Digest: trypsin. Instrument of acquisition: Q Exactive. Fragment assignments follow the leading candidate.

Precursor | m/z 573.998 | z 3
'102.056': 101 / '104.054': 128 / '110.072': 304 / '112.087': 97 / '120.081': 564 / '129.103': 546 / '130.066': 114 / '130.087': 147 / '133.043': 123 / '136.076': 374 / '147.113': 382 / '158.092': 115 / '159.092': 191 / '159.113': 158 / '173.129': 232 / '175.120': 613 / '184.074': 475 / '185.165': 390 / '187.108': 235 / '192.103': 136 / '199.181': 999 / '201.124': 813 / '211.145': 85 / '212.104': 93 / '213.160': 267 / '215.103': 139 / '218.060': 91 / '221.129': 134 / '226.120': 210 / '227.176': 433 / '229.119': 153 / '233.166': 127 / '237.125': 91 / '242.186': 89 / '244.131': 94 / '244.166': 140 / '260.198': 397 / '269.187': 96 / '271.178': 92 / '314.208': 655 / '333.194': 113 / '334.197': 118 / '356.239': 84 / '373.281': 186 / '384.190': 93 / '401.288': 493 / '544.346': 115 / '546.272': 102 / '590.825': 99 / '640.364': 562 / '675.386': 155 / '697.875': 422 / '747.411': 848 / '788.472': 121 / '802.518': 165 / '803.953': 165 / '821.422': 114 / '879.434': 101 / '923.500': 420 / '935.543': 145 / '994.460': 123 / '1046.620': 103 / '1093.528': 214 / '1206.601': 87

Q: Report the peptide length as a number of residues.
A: Peptide length = 14 residues.

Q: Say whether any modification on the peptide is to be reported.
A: Nope.

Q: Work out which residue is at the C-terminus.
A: Arginine, i.e. R.

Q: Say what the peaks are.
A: 175.12 (y1) | 401.29 (y3) | 923.50 (y7) | 590.83 (y9²⁺) | 640.36 (y10²⁺) | 697.88 (y11²⁺) | 747.41 (y12²⁺) | 803.95 (y13²⁺) | 227.18 (b2) | 158.09 (y1-NH3) | 271.18 (y2-NH3) | 199.18 (a2) | 112.09 (immonium R-NH3) | 120.08 (immonium F) | 136.08 (immonium Y)

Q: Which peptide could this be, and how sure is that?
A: {"LLVDVTRPFYDILR": "99%"}

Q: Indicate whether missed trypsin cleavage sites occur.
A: No.